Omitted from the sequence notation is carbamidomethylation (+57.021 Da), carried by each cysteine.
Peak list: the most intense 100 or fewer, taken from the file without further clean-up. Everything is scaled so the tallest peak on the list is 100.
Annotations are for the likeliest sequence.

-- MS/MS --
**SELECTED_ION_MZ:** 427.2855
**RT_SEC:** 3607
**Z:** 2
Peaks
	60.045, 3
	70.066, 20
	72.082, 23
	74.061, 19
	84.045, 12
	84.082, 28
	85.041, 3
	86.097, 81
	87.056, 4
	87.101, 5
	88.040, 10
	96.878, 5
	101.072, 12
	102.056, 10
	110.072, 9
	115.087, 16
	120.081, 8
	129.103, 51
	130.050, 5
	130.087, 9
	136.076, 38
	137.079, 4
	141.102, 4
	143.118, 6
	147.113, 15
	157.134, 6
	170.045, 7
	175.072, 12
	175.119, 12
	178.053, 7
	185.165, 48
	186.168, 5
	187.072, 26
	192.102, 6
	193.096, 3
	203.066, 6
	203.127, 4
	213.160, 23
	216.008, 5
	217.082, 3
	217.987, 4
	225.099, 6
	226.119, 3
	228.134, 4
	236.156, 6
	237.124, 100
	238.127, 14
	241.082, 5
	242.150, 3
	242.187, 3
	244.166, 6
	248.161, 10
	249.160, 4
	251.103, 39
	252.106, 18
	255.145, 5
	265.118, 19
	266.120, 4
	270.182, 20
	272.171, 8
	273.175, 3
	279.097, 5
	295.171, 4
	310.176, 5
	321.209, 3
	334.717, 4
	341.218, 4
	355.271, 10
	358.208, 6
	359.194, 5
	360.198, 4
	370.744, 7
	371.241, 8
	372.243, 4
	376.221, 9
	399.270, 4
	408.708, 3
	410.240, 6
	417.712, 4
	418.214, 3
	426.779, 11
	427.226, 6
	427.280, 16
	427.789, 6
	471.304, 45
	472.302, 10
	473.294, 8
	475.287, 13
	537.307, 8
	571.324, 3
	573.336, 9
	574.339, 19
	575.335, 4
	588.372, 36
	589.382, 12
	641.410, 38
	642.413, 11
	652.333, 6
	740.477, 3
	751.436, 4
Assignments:
y1 +R 175.12
y4 +PAK 471.30
y4^2+ 236.16
y6 +GI 641.41
y6^2+ 321.21
y7 +V 740.48
y7^2+ 370.74
b2 +LV 213.16
b3 +G 270.18
a2 185.17
a3 242.19
imm P 70.07
imm V 72.08
imm K-NH3 84.08
imm L/I 86.10
imm L/I M+1 87.10
a2 M+1 186.17
y6 M+1 642.41
Proposed peptides:
#1 LVGIPAKR: 0.85
Chemical formula: C39H72N12O9
Monoisotopic mass: 852.5545 Da
Precursor error: +2.3 ppm
Matched intensity: 31%
Backbone bonds with an ion: 5 of 7
Protein: Import motor subunit, mitochondrial (SSC1, P0CS90)
Position in protein: 77-84
Protein's organism: Saccharomyces cerevisiae
Observed mass: 852.556 Da
Probable second peptide in the scan: TYLVQTK (2+, m/z 426.75): y1 147.11, y2 248.16, b2 265.12, y3 376.22, y4 475.29, y5 588.37, y6 751.44

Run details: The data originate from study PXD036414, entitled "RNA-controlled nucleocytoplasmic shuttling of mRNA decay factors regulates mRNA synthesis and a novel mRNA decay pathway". The sample material stems from Saccharomyces cerevisiae. The sample: treatment: anti-FLAG pull-down (bait Xrn1-FLAG); extract: SDS-PAGE in-gel tryptic digest. The enzyme used for digestion was trypsin. Setup: Q Exactive, HCD.